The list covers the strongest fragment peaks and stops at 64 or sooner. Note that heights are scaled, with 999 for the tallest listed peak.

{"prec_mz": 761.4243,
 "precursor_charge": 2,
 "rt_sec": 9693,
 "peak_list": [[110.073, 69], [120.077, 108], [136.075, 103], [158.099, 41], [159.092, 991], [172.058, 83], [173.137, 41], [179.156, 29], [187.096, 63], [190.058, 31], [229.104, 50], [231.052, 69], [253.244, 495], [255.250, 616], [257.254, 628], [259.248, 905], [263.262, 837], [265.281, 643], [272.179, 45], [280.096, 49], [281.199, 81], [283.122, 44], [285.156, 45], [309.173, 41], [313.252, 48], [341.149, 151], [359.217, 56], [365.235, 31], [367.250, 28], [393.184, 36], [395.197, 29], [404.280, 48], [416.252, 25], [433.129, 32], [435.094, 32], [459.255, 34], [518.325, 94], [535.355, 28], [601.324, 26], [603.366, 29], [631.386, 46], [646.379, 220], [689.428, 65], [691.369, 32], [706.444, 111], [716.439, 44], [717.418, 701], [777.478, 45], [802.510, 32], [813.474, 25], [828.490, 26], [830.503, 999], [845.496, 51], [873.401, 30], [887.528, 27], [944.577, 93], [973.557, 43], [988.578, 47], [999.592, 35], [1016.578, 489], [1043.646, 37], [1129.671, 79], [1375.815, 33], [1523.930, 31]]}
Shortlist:
1. [+304.2071]-VNQAIWLLC[+57.0215]T - 99%
Mods: a TMTpro tag on the N-terminus and carbamidomethylation on C9 | Elemental formula: C63[13C]7H113N15[15N]2O18S | Calculated monoisotopic mass: 1520.8346 Da | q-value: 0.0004 | Precursor neutral mass: 1520.834 Da | Specificity: one end was not made by the enzyme
Marked peaks: 280.096 [y2] | 393.184 [y3] | 404.280 [b1] | 518.325 [b2] | 646.379 [b3] | 717.418 [b4] | 830.503 [b5] | 1016.578 [b6] | 1129.671 [b7] | 813.474 [b5-NH3] | 689.428 [a4] | 802.510 [a5] | 159.092 [immonium W]

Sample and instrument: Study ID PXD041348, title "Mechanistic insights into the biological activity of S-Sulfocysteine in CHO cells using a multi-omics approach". Sample organism: Cricetulus griseus. Cleaved with trypsin. Measurements were performed with timsTOF Pro as the instrument.